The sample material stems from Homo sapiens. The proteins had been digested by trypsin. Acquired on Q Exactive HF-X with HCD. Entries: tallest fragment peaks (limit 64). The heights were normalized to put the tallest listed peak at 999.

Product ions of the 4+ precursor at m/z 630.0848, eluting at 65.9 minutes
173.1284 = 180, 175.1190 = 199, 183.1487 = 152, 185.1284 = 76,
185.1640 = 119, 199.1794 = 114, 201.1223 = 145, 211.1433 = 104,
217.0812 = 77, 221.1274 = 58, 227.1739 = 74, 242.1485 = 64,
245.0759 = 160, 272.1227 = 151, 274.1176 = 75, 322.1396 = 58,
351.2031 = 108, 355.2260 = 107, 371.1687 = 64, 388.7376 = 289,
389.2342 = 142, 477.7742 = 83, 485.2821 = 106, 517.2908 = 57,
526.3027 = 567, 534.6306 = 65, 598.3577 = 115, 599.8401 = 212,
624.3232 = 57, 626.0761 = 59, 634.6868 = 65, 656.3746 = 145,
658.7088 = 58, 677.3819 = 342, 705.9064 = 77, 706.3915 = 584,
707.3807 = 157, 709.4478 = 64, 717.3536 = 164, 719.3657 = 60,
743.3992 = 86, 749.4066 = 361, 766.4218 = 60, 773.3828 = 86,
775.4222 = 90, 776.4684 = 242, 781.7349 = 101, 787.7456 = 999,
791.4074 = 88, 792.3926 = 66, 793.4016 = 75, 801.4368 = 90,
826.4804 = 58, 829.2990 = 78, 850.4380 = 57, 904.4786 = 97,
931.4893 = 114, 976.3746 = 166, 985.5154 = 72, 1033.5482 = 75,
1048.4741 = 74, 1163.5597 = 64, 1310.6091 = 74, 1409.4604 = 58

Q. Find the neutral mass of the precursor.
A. Evaluating 4 × (m/z − 1.00728) gives 2516.310 Da.

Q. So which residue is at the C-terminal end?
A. It is arginine (R).

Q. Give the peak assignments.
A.
- 173.1284: int(TV-CO)
- 175.1190: y1
- 183.1487: int(PL-CO)
- 201.1223: int(TV)
- 211.1433: int(PL)
- 217.0812: int(ES)
- 245.0759: int(DE)
- 272.1227: b3
- 351.2031: y10³⁺
- 355.2260: y6²⁺
- 477.7742: y9²⁺
- 517.2908: y10-H2O²⁺
- 526.3027: y10²⁺
- 599.8401: y11²⁺
- 634.6868: y17³⁺
- 656.3746: y12²⁺
- 677.3819: y19³⁺
- 705.9064: y13²⁺
- 706.3915: y20³⁺
- 709.4478: y6
- 749.4066: y21³⁺
- 773.3828: b15-H2O²⁺
- 781.7349: b23³⁺
- 787.7456: y22³⁺

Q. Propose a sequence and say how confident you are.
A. {"GVDESGASRFTVLFPSGTPLPARR": "confident, 99%"}

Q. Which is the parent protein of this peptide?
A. Heat shock 70 kDa protein 14 (HSPA14, Q0VDF9), residues 403 to 426.